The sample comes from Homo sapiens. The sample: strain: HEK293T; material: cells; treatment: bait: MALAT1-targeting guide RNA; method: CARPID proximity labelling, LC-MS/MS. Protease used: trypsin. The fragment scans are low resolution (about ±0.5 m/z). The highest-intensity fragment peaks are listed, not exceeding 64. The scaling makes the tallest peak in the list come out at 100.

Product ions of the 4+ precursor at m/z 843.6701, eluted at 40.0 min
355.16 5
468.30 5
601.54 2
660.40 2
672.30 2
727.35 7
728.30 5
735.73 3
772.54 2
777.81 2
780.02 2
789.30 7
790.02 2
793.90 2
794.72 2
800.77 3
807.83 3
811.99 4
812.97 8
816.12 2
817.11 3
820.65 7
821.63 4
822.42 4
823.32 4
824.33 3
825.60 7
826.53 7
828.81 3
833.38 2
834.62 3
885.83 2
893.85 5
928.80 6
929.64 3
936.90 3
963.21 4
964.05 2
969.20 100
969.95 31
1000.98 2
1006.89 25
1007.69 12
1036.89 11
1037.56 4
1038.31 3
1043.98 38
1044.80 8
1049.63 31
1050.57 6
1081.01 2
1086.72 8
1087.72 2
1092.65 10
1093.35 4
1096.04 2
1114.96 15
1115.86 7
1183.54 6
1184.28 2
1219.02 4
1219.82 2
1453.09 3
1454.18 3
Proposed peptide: PEQLPELEAHGVSESEGEERPVAEEEILLR, probability 99%
Mods: none | Cleavages seen: 8 of 29 | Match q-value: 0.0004 | Species: Homo sapiens | Observed mass: 3370.651 Da | Termini: one end was not made by the enzyme
Assignments: 355.16 b3; 468.30 b4; 772.54 y6; 928.80 y16^2; 969.20 y26^3; 1006.89 y27^3; 1036.89 y18^2; 1049.63 y28^3; 1092.65 y29^3; 1114.96 y20^2